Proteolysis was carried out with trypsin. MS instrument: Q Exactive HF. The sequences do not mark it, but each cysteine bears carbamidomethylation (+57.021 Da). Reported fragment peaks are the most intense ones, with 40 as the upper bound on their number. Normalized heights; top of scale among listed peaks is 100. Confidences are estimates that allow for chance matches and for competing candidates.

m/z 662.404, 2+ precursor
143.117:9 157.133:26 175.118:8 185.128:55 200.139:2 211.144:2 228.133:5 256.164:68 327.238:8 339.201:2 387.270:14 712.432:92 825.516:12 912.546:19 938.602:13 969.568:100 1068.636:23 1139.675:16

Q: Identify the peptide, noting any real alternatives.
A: ALAVGSLPLDVLR (99%)

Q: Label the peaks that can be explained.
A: 157.13 is a2 | 175.12 is y1 | 185.13 is b2 | 211.14 is int LP | 228.13 is int AVG | 256.16 is b3 | 387.27 is y3 | 712.43 is y6 | 825.52 is y7 | 912.55 is y8 | 969.57 is y9 | 1068.64 is y10 | 1139.68 is y11